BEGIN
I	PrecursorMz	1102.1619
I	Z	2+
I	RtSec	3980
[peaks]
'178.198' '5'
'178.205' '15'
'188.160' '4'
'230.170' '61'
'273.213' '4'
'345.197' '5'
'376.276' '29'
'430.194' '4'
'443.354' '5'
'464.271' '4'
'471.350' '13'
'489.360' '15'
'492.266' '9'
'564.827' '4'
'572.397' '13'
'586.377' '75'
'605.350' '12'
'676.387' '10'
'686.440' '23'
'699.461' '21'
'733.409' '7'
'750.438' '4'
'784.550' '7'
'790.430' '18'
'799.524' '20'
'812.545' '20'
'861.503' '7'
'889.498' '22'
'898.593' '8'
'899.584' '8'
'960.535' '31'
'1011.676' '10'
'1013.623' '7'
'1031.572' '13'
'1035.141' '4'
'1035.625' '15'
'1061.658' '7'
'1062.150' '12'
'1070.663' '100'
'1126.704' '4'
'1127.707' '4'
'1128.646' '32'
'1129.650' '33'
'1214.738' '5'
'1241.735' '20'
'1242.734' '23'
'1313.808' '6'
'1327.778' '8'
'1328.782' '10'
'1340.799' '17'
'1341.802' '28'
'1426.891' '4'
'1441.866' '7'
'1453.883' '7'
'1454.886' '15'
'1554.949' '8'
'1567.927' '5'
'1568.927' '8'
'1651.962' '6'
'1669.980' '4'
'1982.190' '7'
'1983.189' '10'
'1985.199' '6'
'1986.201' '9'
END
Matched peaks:
  376.276 y1 +K[+229.1629]
  489.360 y2 +L
  750.438 y4 +NM[+15.9949]
  471.350 b2 +K[+229.1629]L
  586.377 b3 +D
  699.461 b4 +I
  812.545 b5 +L
  899.584 b6 +S
  1013.623 b7 +N
  1128.646 b8 +D
  564.827 b8++
  1241.735 b9 +L
  1340.799 b10 +V
  1453.883 b11 +I
  1567.927 b12 +N
  572.397 y3-CH4SO
  686.440 y4-CH4SO
  733.409 y4-NH3
  799.524 y5-CH4SO
  898.593 y6-CH4SO
  1011.676 y7-CH4SO
  1126.704 y8-CH4SO
  1327.778 y10-CH4SO
  443.354 a2
  784.550 a5
  430.194 int LSND
  230.170 cleaved tag
  1127.707 y8-CH4SO isotope
  1129.650 b8 isotope
  1242.734 b9 isotope
  1328.782 y10-CH4SO isotope
  1341.802 b10 isotope
  1568.927 b12 isotope
Possible sequences: {"K[+229.1629]LDILSNDLVINM[+15.9949]LK[+229.1629]": "almost certain, 98%"}
PTMs: a TMT 6/10/11-plex tag on K1, oxidation on M13 and a TMT 6/10/11-plex tag on K15
Error: +1.3 ppm
Share of listed intensity explained: 59%
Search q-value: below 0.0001
Stretches of unproven order: K1-L2

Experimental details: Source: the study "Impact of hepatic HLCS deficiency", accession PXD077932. The biological source of the sample is Mus musculus. Sample details: run type: fraction series; material: liver; genotype: Hlcs floxed; time: 24 h fasted; tmt mix: eGFP-injected control and iCre-injected Hlcs liver knockout; fraction: 12. Enzyme: trypsin. Tandem mass spectra were obtained on Orbitrap Fusion Lumos by means of HCD fragmentation.